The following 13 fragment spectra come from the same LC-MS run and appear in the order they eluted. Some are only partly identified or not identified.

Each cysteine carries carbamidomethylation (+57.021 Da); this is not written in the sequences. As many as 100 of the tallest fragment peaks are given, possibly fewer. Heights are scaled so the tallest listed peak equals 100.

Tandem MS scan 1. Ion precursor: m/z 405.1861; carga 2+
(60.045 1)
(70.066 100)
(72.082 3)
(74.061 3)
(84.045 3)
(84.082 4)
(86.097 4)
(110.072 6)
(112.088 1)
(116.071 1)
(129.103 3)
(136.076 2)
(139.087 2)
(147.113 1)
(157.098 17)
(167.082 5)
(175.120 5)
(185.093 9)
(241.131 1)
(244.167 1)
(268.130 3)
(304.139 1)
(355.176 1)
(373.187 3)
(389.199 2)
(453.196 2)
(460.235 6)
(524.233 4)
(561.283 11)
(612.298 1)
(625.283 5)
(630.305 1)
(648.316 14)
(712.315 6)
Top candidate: PSTAM[+15.9949]MR (possible, 55%) / PSTAMM[+15.9949]R (possible, 45%)
Protein match: DNA-directed RNA polymerases I, II, and III subunit RPABC1 (FUG_LOCUS462798, A0A2H3G3N8) | Observed mass: 808.358 Da
Peak identities (best match): 175.120: y1; 453.196: y3; 524.233: y4; 625.283: y5; 712.315: y6; 185.093: b2; 389.199: y3-CH4SO; 460.235: y4-CH4SO; 561.283: y5-CH4SO; 304.139: y5-H2O 2+; 648.316: y6-CH4SO; 167.082: b2-H2O; 268.130: b3-H2O; 157.098: a2; 373.187: p-CH4SO 2+; 60.045: imm S; 70.066: imm P; 74.061: imm T; 112.088: imm R-NH3

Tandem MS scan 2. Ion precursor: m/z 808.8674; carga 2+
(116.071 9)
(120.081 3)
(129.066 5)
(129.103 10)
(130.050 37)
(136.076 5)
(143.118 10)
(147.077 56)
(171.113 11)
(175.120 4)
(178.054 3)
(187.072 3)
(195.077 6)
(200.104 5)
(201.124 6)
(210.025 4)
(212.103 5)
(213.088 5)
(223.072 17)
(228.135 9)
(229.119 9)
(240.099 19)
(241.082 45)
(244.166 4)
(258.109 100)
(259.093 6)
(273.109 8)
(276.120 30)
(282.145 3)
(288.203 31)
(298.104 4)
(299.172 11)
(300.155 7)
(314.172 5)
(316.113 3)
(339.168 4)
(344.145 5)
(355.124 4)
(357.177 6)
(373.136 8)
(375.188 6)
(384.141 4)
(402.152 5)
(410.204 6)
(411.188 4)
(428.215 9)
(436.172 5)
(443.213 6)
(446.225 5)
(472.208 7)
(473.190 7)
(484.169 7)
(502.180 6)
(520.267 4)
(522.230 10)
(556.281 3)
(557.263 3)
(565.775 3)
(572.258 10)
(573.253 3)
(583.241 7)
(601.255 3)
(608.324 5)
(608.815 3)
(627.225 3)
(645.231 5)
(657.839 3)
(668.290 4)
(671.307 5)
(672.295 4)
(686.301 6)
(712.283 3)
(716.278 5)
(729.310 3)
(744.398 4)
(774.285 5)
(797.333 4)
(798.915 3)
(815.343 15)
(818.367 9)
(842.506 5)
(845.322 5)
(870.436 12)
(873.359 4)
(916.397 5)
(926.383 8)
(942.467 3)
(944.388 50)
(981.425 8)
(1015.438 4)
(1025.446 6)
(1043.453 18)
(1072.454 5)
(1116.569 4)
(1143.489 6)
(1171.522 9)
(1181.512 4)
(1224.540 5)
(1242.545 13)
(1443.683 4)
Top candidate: VAEE[+14.0157]EGGEEVQAVEQ (possible, 55%) / VAE[+14.0157]EEGGEEVQAVEQ (unlikely, 25%) / VAEEE[+14.0157]GGEEVQAVEQ (unlikely, 10%)
Protein match: 40S ribosomal protein S3 (FUG_LOCUS465452, A0A2H3HTA7) | Observed mass: 1615.720 Da
Peak identities (best match): 147.077: y1; 276.120: y2; 375.188: y3; 446.225: y4; 171.113: b2; 300.155: b3; 443.213: b4; 572.258: b5; 686.301: b7; 815.343: b8; 944.388: b9; 1043.453: b10; 1171.522: b11; 1242.545: b12; 129.066: y1-H2O; 130.050: y1-NH3; 258.109: y2-H2O; 259.093: y2-NH3; 357.177: y3-H2O; 428.215: y4-H2O; 557.263: y5-NH3; 282.145: b3-H2O; 668.290: b7-H2O; 797.333: b8-H2O; 926.383: b9-H2O; 1025.446: b10-H2O; 1224.540: b12-H2O; 143.118: a2; 916.397: a9; 187.072: int. EG; 200.104: int. QA; 201.124: int. EV-CO; 228.135: int. VQ; 229.119: int. EV; 273.109: int. EE[+14.0157]; 298.104: int. GEE-H2O; 299.172: int. VQA; 316.113: int. GEE; 344.145: int. AEE[+14.0157]; 373.136: int. EGGE; 384.141: int. EE[+14.0157]E-H2O; 402.152: int. EE[+14.0157]E; 473.190: int. AEE[+14.0157]E

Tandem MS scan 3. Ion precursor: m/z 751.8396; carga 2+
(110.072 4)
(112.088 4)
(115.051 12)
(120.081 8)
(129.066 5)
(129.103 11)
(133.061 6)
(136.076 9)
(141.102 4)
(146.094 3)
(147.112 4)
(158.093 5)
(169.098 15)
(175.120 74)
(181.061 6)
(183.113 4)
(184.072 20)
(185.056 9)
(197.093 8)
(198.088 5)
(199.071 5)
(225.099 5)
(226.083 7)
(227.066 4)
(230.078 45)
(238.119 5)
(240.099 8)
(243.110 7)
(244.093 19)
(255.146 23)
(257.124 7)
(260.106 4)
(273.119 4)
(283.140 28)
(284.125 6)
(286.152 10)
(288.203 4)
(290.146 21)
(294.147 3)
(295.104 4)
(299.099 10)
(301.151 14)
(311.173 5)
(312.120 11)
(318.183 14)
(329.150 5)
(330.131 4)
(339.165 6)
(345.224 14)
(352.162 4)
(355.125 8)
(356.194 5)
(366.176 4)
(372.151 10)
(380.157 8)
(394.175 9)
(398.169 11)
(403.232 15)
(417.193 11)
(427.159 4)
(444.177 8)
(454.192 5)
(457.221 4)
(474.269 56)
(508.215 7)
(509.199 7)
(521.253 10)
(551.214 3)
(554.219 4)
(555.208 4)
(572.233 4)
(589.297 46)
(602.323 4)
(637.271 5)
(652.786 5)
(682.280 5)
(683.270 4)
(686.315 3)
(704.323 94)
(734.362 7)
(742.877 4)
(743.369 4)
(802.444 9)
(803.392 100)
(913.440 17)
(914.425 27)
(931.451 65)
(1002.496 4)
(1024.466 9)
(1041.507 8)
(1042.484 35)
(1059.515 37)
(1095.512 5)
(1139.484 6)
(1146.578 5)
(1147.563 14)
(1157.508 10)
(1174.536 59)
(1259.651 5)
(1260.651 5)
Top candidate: GGS[+27.9949]VDQQVDDALDR (probable, 85%)
Mods: formylation on S3 | Calculated monoisotopic mass: 1501.6645 Da | Matched intensity: 65% | Protein match: Transaldolase (FUG_LOCUS55326, A0A4E9E673) | Observed mass: 1501.665 Da
Peak identities: 175.120: y1; 290.146: y2; 403.232: y3; 474.269: y4; 589.297: y5; 704.323: y6; 803.392: y7; 931.451: y8; 1059.515: y9; 1174.536: y10; 115.051: b2; 230.078: b3; 329.150: b4; 444.177: b5; 572.233: b6; 158.093: y1-NH3; 273.119: y2-NH3; 686.315: y6-H2O; 913.440: y8-H2O; 914.425: y8-NH3; 457.221: y8-H2O 2+; 1041.507: y9-H2O; 1042.484: y9-NH3; 521.253: y9-H2O 2+; 1157.508: y10-NH3; 554.219: b6-H2O; 555.208: b6-NH3; 682.280: b7-H2O; 683.270: b7-NH3; 301.151: a4; 244.093: int. DQ; 257.124: int. QQ; 312.120: int. S[+27.9949]VD-H2O; 330.131: int. S[+27.9949]VD; 356.194: int. QQV; 372.151: int. DQQ; 112.088: imm R-NH3

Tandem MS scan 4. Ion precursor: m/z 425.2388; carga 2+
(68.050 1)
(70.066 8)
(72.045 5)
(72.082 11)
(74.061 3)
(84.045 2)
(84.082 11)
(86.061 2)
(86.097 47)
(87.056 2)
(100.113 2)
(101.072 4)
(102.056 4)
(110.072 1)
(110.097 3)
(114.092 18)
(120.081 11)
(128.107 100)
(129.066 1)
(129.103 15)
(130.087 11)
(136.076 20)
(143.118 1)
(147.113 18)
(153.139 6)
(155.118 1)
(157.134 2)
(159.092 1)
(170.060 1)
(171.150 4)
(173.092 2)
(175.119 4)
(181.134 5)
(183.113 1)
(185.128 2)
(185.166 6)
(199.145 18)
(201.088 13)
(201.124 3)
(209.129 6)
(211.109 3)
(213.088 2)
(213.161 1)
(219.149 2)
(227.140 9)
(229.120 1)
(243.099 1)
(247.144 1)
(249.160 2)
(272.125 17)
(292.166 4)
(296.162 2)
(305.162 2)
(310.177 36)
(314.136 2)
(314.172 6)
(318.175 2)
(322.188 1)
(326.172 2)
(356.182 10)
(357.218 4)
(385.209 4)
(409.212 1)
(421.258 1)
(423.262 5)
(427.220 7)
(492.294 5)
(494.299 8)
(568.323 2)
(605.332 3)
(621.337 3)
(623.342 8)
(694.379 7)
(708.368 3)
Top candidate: [+42.0106]-LAEAIYK (probable, 90%)
Mods: acetylation on the N-terminus | Calculated monoisotopic mass: 848.4644 Da | Matched intensity: 73% | Protein match: Aspartate aminotransferase (FUG_LOCUS296850, A0A4U9FAG3) | Observed mass: 848.463 Da
Peak identities: 147.113: y1; 310.177: y2; 423.262: y3; 494.299: y4; 623.342: y5; 694.379: y6; 227.140: b2; 356.182: b3; 427.220: b4; 129.103: y1-H2O; 130.087: y1-NH3; 292.166: y2-H2O; 605.332: y5-H2O; 209.129: b2-H2O; 409.212: b4-H2O; 128.107: a1; 199.145: a2; 157.134: int. AI-CO; 173.092: int. AE-CO; 185.128: int. AI; 201.088: int. AE; 272.125: int. AEA; 296.162: int. EAI-H2O; 314.172: int. EAI; 385.209: int. AEAI; 84.045: imm E-H2O; 84.082: imm K-NH3; 86.097: imm L/I; 102.056: imm E; 136.076: imm Y

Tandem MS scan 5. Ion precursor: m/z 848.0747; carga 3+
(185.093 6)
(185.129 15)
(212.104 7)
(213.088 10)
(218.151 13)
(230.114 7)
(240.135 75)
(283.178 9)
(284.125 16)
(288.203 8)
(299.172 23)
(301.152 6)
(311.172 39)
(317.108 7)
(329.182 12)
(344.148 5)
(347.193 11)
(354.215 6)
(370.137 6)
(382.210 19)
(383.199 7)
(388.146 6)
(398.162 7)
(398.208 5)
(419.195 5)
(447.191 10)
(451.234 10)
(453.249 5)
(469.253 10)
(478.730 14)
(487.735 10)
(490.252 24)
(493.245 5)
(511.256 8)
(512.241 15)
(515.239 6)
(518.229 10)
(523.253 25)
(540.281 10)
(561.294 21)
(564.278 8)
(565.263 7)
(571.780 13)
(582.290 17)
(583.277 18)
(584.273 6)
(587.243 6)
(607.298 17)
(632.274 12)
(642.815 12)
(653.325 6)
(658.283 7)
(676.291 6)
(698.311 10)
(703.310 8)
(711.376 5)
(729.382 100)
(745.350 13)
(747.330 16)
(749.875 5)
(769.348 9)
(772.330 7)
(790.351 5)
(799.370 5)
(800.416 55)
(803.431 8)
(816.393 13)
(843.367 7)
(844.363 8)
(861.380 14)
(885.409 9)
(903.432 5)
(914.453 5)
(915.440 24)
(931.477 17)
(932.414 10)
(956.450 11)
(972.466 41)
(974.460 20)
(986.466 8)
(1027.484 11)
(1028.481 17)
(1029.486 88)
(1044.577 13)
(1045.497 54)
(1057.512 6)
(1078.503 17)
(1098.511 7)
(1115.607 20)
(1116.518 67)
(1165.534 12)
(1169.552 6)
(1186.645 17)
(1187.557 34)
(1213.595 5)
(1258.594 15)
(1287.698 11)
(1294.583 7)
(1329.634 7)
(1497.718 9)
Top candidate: IANPDAYASAAPAAAASGGDAPAAE[+14.0157]EAK (probable, 85%)
Mods: methylation on E25 | Calculated monoisotopic mass: 2541.1983 Da | Matched intensity: 68% | Protein match: 60S acidic ribosomal protein P0 (FUG_LOCUS477282, A0A4U9EUQ8) | Observed mass: 2541.202 Da
Peak identities: 218.151: y2; 347.193: y3; 490.252: y4; 561.294: y5; 729.382: y7; 800.416: y8; 915.440: y9; 972.466: y10; 1029.486: y11; 1116.518: y12; 1187.557: y13; 1258.594: y14; 1329.634: y15; 1497.718: y17; 185.129: b2; 299.172: b3; 511.256: b5; 582.290: b6; 745.350: b7; 816.393: b8; 903.432: b9; 974.460: b10; 1045.497: b11; 1213.595: b13; 329.182: y3-H2O; 711.376: y7-H2O; 1098.511: y12-H2O; 1169.552: y13-H2O; 493.245: b5-H2O; 564.278: b6-H2O; 565.263: b6-NH3; 799.370: b8-NH3; 885.409: b9-H2O; 956.450: b10-H2O; 1027.484: b11-H2O; 1028.481: b11-NH3; 185.093: int. PD-CO; 212.104: int. NP; 213.088: int. PD; 230.114: int. ASA; 240.135: int. AAP; 284.125: int. PDA; 301.152: int. ASAA; 311.172: int. AAPA; 317.108: int. SGGD; 344.148: int. AE[+14.0157]E; 382.210: int. PAAAA; 447.191: int. PDAY; 518.229: int. PDAYA; 583.277: int. PAAE[+14.0157]EA

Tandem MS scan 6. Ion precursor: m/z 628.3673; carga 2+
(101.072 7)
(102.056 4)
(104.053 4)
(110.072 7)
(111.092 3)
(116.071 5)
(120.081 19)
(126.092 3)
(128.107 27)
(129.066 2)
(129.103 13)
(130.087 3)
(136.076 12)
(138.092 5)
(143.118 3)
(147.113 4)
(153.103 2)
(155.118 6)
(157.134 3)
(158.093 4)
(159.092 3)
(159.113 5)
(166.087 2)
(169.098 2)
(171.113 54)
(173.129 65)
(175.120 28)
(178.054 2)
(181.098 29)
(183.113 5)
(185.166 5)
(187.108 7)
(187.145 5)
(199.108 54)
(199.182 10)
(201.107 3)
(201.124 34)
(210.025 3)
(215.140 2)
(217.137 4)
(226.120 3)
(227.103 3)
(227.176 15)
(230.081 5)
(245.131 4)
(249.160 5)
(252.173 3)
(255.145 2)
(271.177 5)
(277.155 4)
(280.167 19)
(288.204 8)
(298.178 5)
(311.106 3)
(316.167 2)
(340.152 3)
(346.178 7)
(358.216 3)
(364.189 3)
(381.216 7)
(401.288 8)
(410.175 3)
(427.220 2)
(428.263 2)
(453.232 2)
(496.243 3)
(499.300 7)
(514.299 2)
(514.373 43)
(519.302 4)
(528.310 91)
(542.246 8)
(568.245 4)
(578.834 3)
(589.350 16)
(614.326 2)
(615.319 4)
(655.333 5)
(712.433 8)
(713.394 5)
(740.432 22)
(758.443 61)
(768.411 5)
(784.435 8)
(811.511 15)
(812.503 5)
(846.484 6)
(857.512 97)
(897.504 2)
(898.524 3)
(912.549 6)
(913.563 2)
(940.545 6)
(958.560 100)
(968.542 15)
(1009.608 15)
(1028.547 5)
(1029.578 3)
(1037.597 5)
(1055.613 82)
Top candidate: VTPTVT[+27.9949]DIIIR (probable, 90%)
Mods: formylation on T6 | Calculated monoisotopic mass: 1254.7184 Da | Matched intensity: 72% | Protein match: 40S ribosomal protein S3 (FUG_LOCUS465452, A0A2H3HTA7) | Observed mass: 1254.720 Da
Peak identities: 175.120: y1; 288.204: y2; 401.288: y3; 514.373: y4; 758.443: y6; 857.512: y7; 958.560: y8; 1055.613: y9; 528.310: y9 2+; 578.834: y10 2+; 201.124: b2; 298.178: b3; 968.542: b9; 158.093: y1-NH3; 271.177: y2-NH3; 740.432: y6-H2O; 940.545: y8-H2O; 1037.597: y9-H2O; 519.302: y9-H2O 2+; 183.113: b2-H2O; 280.167: b3-H2O; 381.216: b4-H2O; 173.129: a2; 171.113: int. TP-CO; 181.098: int. TP-H2O; 199.108: int. TP; 199.182: int. II-CO; 227.176: int. II; 427.220: int. PTVT[+27.9949]; 542.246: int. PTVT[+27.9949]D; 655.333: int. PTVT[+27.9949]DI

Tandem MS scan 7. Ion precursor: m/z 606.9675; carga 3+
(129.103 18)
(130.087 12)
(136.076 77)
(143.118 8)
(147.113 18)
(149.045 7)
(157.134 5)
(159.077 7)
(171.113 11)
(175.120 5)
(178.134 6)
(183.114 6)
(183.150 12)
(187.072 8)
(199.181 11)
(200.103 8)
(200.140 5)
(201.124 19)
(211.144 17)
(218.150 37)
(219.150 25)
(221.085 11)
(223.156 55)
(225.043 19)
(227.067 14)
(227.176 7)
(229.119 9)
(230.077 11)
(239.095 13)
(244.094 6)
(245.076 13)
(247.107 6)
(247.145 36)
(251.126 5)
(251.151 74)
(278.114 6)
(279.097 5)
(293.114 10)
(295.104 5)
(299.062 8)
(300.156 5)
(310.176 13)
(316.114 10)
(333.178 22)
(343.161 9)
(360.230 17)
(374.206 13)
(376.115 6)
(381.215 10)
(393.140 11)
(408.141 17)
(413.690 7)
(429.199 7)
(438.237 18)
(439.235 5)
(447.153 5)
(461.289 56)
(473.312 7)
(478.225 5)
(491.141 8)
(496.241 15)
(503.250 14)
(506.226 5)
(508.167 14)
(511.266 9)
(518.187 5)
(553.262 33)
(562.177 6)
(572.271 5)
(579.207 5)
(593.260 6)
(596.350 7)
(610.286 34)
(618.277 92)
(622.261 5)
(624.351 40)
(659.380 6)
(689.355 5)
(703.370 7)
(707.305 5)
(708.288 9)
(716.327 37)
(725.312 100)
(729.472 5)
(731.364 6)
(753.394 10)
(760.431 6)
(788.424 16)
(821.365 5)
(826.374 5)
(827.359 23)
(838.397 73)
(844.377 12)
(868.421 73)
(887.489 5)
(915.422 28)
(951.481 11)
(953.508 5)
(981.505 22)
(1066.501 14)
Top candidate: HIPLYEDLLN[+0.9840]NYDAK (probable, 95%)
Mods: deamidation on N10 | Calculated monoisotopic mass: 1817.8836 Da | Matched intensity: 68% | Protein match: adenosine kinase (FUG_LOCUS245057, A0A4U9ETQ3) | Observed mass: 1817.881 Da
Peak identities: 147.113: y1; 218.150: y2; 333.178: y3; 496.241: y4; 610.286: y5; 725.312: y6; 838.397: y7; 951.481: y8; 1066.501: y9; 251.151: b2; 461.289: b4; 624.351: b5; 753.394: b6; 868.421: b7; 981.505: b8; 129.103: y1-H2O; 130.087: y1-NH3; 200.140: y2-H2O; 201.124: y2-NH3; 478.225: y4-H2O; 593.260: y5-NH3; 707.305: y6-H2O; 708.288: y6-NH3; 821.365: y7-NH3; 223.156: a2; 953.508: a8; 159.077: int. DA-CO; 183.150: int. IP-CO; 187.072: int. DA; 199.181: int. LL-CO; 211.144: int. IP; 227.067: int. ED-H2O; 227.176: int. LL; 229.119: int. DL; 230.077: int. N[+0.9840]N; 245.076: int. ED; 278.114: int. NY; 279.097: int. YD; 293.114: int. YE; 343.161: int. LN[+0.9840]N; 374.206: int. PLY; 393.140: int. N[+0.9840]NY; 408.141: int. YED; 503.250: int. PLYE; 506.226: int. LN[+0.9840]NY; 508.167: int. N[+0.9840]NYD; 618.277: int. PLYED; 731.364: int. PLYEDL; 136.076: imm Y

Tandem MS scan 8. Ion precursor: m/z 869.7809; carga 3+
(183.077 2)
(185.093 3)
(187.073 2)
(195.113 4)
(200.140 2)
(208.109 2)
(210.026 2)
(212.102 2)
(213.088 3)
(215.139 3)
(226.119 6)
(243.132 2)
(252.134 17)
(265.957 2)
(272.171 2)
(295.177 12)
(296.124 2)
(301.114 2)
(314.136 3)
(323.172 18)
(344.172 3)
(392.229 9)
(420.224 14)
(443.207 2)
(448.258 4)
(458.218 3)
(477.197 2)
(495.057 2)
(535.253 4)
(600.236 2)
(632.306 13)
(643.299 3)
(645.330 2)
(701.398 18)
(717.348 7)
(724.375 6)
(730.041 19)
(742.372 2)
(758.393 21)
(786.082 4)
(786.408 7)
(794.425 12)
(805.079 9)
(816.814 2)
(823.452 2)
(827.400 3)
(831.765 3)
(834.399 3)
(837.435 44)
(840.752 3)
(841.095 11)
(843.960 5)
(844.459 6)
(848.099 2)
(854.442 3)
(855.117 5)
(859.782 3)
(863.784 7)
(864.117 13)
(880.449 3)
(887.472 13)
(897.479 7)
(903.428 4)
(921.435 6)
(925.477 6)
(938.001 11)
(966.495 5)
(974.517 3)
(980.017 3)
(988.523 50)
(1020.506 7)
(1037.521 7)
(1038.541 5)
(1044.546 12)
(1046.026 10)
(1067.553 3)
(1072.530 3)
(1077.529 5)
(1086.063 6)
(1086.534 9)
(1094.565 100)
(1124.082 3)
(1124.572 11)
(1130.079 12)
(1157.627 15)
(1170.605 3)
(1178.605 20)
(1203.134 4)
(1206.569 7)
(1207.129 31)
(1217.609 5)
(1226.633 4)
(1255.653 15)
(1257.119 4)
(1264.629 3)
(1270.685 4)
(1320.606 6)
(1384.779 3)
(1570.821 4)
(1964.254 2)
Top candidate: PPGPAPDTTSVGENIIFRPSVNWR (confident, 99%)
Mods: none | Calculated monoisotopic mass: 2606.3241 Da | Matched intensity: 75% | Protein match: Eukaryotic translation initiation factor 3 subunit G (TIF35, A0A2H3HAH5) | Observed mass: 2606.321 Da | Specificity: one end was not made by the enzyme
Peak identities: 758.393: y6; 701.398: y11 2+; 794.425: y13 2+; 843.960: y14 2+; 887.472: y15 2+; 938.001: y16 2+; 988.523: y17 2+; 1046.026: y18 2+; 1094.565: y19 2+; 1130.079: y20 2+; 1178.605: y21 2+; 1207.129: y22 2+; 805.079: y22 3+; 1255.653: y23 2+; 837.435: y23 3+; 195.113: b2; 252.134: b3; 420.224: b5; 632.306: b7; 834.399: b9; 921.435: b10; 1020.506: b11; 1077.529: b12; 1206.569: b13; 1320.606: b14; 925.477: b18 2+; 1124.082: b22 2+; 344.172: y2-NH3; 458.218: y3-NH3; 897.479: y7-NH3; 1044.546: y8-NH3; 1157.627: y9-NH3; 1270.685: y10-NH3; 1570.821: y13-NH3; 980.017: y17-NH3 2+; 1037.521: y18-NH3 2+; 1086.063: y19-NH3 2+; 903.428: b10-H2O; 392.229: a5; 863.784: p-H2O 3+; 864.117: p-NH3 3+; 185.093: int. PS; 187.073: int. GE; 213.088: int. PD; 226.119: int. GPA; 296.124: int. PDT-H2O; 301.114: int. GEN; 314.136: int. PDT; 323.172: int. PGPA; 535.253: int. PGPAPD; 844.459: y14 2+ iso1

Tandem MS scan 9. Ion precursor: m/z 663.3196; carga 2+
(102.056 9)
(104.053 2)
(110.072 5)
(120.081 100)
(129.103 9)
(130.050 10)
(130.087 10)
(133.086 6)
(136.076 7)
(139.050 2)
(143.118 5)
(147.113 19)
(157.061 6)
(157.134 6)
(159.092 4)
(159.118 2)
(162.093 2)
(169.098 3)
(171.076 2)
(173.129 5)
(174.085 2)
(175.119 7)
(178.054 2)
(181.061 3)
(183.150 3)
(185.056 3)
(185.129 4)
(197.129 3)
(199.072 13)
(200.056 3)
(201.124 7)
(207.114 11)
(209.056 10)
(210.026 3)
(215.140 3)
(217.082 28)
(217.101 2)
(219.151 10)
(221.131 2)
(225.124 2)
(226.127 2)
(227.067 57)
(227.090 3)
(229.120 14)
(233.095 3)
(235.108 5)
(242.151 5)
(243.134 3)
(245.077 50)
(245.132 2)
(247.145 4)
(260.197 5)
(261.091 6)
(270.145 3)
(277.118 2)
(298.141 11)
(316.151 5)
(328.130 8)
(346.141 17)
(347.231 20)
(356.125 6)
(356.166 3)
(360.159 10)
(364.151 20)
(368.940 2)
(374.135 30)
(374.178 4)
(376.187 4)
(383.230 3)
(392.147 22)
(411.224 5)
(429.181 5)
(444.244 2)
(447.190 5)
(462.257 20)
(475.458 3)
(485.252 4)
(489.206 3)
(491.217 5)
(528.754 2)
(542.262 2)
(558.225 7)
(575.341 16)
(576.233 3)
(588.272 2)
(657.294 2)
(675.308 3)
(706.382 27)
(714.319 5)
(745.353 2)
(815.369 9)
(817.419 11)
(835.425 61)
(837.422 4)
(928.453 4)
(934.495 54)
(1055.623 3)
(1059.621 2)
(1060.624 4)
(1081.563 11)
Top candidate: [+42.0106]-DSFVEMLDSIK (probable, 85%)
Mods: acetylation on the N-terminus | Calculated monoisotopic mass: 1324.6221 Da | Matched intensity: 74% | Protein match: Phosphoserine phosphatase (FUG_LOCUS511569, A0A2H3FYT3) | Observed mass: 1324.625 Da
Peak identities: 147.113: y1; 260.197: y2; 347.231: y3; 462.257: y4; 575.341: y5; 706.382: y6; 835.425: y7; 934.495: y8; 1081.563: y9; 245.077: b2; 392.147: b3; 491.217: b4; 129.103: y1-H2O; 130.087: y1-NH3; 444.244: y4-H2O; 817.419: y7-H2O; 227.067: b2-H2O; 374.135: b3-H2O; 130.050: a1; 217.082: a2; 364.151: a3; 173.129: int. SI-CO; 201.124: int. SI; 207.114: int. SF-CO; 219.151: int. FV-CO; 229.120: int. VE; 233.095: int. EM-CO; 235.108: int. SF; 245.132: int. ML; 247.145: int. FV; 261.091: int. EM; 298.141: int. LDS-H2O; 316.151: int. LDS; 356.166: int. EML-H2O; 360.159: int. VEM; 374.178: int. EML; 376.187: int. FVE; 447.190: int. MLDS; 489.206: int. EMLD; 102.056: imm E; 104.053: imm M; 120.081: imm F

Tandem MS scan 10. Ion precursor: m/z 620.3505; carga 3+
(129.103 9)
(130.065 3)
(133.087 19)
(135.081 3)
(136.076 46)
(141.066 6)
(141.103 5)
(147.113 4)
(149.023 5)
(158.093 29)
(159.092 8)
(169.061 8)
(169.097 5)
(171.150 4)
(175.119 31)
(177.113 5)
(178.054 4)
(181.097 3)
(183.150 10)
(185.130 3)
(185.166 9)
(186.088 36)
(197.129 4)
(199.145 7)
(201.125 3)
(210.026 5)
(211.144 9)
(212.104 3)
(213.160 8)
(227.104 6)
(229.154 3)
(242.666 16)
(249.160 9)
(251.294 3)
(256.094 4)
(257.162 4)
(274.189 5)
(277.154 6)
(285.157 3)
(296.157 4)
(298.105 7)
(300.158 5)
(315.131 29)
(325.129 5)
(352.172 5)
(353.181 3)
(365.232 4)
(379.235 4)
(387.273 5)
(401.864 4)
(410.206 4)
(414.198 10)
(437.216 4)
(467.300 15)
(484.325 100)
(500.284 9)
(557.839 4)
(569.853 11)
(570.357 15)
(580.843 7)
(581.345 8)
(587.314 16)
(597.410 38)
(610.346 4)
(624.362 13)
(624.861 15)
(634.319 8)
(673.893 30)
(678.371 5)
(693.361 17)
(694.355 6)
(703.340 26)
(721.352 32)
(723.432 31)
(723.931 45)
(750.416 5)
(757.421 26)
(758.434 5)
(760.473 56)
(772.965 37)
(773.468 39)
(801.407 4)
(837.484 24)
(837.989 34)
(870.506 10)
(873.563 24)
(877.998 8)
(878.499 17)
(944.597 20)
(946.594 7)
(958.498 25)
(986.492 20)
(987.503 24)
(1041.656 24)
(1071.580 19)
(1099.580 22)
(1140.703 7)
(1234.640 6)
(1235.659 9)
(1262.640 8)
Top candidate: no confident match
Observed mass: 1858.030 Da

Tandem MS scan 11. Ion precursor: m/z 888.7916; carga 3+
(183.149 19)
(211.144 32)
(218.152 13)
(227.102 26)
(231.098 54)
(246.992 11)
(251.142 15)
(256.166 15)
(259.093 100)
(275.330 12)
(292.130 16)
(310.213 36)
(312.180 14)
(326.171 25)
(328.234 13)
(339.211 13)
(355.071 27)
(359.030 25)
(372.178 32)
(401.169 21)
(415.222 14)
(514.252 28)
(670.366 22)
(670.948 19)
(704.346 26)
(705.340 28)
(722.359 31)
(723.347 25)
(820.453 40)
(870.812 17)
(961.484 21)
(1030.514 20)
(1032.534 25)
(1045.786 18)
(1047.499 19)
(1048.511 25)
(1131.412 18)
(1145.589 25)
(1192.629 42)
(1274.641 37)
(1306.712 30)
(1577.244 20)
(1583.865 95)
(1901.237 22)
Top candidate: none found
Observed mass: 2663.353 Da

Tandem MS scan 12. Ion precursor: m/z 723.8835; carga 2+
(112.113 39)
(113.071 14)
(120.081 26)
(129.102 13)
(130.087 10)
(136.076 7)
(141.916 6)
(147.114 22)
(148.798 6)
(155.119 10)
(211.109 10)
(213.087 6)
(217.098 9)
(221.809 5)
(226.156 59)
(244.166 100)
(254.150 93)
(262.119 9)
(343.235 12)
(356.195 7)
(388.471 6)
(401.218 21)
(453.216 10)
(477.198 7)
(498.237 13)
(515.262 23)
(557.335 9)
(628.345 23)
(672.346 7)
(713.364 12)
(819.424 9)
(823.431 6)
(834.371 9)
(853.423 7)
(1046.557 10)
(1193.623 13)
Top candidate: [+26.0157]-INFNLFDDVVPK (probable, 90%)
Mods: an acetaldehyde adduct on the N-terminus | Calculated monoisotopic mass: 1445.7555 Da | Matched intensity: 79% | Protein match: Peptidyl-prolyl cis-trans isomerase (FUG_LOCUS258139, A0A4V6J9D7) | Observed mass: 1445.752 Da
Peak identities: 147.114: y1; 244.166: y2; 343.235: y3; 557.335: y5; 819.424: y7; 1046.557: y9; 1193.623: y10; 254.150: b2; 401.218: b3; 515.262: b4; 628.345: b5; 129.102: y1-H2O; 130.087: y1-NH3; 498.237: b4-NH3; 112.113: a1; 226.156: a2; 262.119: int. NF; 477.198: int. FDDV; 120.081: imm F

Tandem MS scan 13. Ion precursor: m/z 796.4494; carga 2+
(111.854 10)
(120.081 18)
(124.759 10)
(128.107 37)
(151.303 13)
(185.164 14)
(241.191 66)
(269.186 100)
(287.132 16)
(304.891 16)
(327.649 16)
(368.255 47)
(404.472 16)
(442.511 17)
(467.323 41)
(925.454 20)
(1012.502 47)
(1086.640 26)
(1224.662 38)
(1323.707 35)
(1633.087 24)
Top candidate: [+42.0106]-LIVVLSNASLETYK (unlikely, 35%)
Observed mass: 1590.884 Da
Peak identities: 925.454: y8; 1012.502: y9; 1224.662: y11; 1323.707: y12; 269.186: b2; 368.255: b3; 467.323: b4; 128.107: a1; 241.191: a2

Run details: The sample was prepared from Fusarium graminearum. Proteolysis was carried out with trypsin. What were the spectra measured on? Q Exactive.